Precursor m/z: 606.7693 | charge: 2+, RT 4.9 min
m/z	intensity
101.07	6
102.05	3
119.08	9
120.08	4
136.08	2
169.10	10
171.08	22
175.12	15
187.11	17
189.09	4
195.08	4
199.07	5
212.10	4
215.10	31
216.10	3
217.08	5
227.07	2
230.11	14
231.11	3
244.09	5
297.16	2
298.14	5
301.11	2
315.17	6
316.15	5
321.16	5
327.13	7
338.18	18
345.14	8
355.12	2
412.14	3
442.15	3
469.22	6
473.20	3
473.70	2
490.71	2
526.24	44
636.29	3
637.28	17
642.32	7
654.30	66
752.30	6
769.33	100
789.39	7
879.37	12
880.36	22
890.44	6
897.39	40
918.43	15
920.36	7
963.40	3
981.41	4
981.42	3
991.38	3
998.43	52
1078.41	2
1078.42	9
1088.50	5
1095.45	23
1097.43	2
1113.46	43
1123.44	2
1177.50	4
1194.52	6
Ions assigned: {"101.07": "Imm-Q", "136.08": "Imm-Y", "175.12": "y1", "187.11": "a2", "189.09": "int(DT-CO)", "199.07": "int(DT-H2O)", "212.10": "int(TQ-H2O)", "215.10": "b2", "216.10": "int(QD-CO)", "217.08": "int(DT)", "230.11": "int(TQ)", "244.09": "int(QD)", "298.14": "b3-H2O", "301.11": "int(DQG)", "316.15": "b3", "321.16": "y2-NH3", "327.13": "int(DTQ-H2O)", "338.18": "y2", "345.14": "int(DTQ)", "469.22": "y3", "473.20": "int(TQDQ)", "490.71": "y8-H2O 2+", "526.24": "y4", "637.28": "y5-NH3", "654.30": "y5", "752.30": "y6-NH3", "769.33": "y6", "879.37": "y7-H2O", "880.36": "y7-NH3", "897.39": "y7", "981.41": "y8-NH3", "998.43": "y8", "1095.45": "y9-H2O", "1113.46": "y9"}
Likeliest peptide: VDTQDQGMYR
How sure: 99%
Lower-ranked matches: none
Mods: none; Formula: C49H77N15O19S; Calculated monoisotopic mass: 1211.5241 Da; Precursor error: -0.0 ppm

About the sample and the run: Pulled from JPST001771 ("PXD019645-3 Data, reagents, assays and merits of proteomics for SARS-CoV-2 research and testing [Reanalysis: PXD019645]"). Sample details: material: cells. Peptides were produced with trypsin as the protease. Recorded on Orbitrap Fusion Lumos.